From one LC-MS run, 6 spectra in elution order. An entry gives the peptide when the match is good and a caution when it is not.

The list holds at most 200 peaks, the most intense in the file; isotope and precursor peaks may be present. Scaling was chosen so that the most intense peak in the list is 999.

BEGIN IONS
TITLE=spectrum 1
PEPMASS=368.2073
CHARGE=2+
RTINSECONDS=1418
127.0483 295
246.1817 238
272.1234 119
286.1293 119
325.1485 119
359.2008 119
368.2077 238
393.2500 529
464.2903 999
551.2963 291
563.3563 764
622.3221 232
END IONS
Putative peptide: GDVAFVK
Probability: 0.99
Intensity explained: 77%; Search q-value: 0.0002; Neutral mass: 734.400 Da
Peak identities: 246.18 (y2) | 393.25 (y3) | 464.29 (y4) | 563.36 (y5) | 272.12 (b3) | 325.15 (b4-H2O) | 359.20 (prec-H2O(2+)) | 368.21 (prec(2+))

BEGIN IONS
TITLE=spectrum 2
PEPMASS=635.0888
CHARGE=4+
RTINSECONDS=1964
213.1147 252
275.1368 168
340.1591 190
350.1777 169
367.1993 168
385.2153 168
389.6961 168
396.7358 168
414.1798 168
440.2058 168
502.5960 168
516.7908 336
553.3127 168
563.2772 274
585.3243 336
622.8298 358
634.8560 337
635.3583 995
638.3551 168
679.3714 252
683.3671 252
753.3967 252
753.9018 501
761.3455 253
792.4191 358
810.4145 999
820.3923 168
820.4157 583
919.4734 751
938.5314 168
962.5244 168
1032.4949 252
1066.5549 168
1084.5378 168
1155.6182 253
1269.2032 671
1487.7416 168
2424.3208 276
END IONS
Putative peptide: LGFHEVHVLPDINQKPQAEHTK
Probability: 0.90
Intensity explained: 44%; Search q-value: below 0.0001; Neutral mass: 2536.326 Da
Peak identities: 385.22 (y3) | 810.41 (y7) | 1066.55 (y9) | 753.40 (y13(2+)) | 502.60 (y13(3+)) | 683.37 (b6) | 820.42 (b7) | 919.47 (b8) | 516.79 (b9(2+)) | 622.83 (b11(2+)) | 679.37 (b12(2+)) | 792.42 (y7-H2O) | 638.36 (y11-H2O(2+)) | 1487.74 (y13-H2O) | 414.18 (internal-FHE)

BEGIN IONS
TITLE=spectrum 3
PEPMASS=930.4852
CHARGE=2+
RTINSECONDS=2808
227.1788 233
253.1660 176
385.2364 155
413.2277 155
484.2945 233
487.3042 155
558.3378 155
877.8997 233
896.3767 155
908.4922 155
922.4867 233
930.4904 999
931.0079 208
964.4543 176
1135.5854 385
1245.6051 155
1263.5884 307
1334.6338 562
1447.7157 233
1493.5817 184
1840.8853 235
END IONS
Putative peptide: LLGEIAQGNENYAGIAAR
Probability: 0.90
Intensity explained: 33%; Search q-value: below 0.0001; Neutral mass: 1858.956 Da
Peak identities: 487.30 (y5) | 558.34 (y6) | 1263.59 (y12) | 1334.63 (y13) | 1447.72 (y14) | 227.18 (b2) | 1245.61 (y12-H2O)

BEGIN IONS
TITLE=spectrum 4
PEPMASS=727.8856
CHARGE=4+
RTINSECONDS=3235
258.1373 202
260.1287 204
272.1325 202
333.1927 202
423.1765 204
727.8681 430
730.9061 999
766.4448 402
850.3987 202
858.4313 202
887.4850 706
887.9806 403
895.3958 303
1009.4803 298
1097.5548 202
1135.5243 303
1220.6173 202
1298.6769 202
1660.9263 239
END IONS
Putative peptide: RPFSTC(cam)TWVIEAPPHQQVQITVWK
Probability: 0.60
Close rivals: anything else 0.40
Neutral mass: 2907.513 Da
Peak identities: 333.19 (y2) | 730.91 (y12(2+)) | 887.49 (y15(2+)) | 850.40 (b7) | 1135.52 (b9) | 1009.48 (b17-H2O(2+)) | 887.98 (y15(2+)+i)

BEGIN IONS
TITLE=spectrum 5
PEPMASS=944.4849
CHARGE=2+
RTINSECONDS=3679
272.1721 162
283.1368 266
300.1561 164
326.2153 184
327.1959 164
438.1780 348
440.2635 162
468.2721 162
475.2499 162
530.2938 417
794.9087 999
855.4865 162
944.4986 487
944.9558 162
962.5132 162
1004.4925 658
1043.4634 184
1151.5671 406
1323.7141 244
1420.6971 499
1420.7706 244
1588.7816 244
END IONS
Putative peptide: WLPAPATFPVYDPASGAK
Probability: 0.90
Intensity explained: 51%; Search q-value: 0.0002; Neutral mass: 1886.955 Da
Peak identities: 530.29 (y6) | 1004.49 (y10) | 1151.57 (y11) | 1420.70 (y14) | 1588.78 (y16) | 794.91 (y16(2+)) | 272.17 (a2)

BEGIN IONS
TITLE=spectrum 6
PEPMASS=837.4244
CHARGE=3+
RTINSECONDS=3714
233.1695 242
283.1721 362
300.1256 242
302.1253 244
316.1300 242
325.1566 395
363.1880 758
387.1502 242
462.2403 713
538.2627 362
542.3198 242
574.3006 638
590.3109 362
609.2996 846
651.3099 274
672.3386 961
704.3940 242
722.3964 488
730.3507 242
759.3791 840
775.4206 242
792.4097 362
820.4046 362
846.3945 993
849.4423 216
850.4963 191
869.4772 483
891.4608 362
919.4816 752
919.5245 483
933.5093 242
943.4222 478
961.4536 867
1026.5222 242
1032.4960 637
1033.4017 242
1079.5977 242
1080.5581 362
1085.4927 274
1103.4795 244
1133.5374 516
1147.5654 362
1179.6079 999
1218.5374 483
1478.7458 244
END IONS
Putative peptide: FLPGAHVFPGGVLDAADSSPDWVR
Probability: 0.90
Intensity explained: 44%; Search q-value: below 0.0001; Neutral mass: 2509.251 Da
Peak identities: 672.34 (y5) | 759.38 (y6) | 846.39 (y7) | 961.45 (y8) | 1218.54 (y11) | 722.40 (b7) | 869.48 (b8) | 1080.56 (b11) | 1179.61 (b12) | 590.31 (b12(2+)) | 1478.75 (b15) | 775.42 (b16(2+)) | 943.42 (y8-H2O) | 1085.49 (y10-H2O) | 704.39 (b7-H2O) | 233.17 (a2) | 387.15 (internal-DSSP)

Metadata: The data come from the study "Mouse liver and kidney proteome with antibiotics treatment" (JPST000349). Biological source: Mus musculus. Conditions of this sample: material: kidney. Enzymatic digestion was performed using trypsin. Acquired on TripleTOF 5600.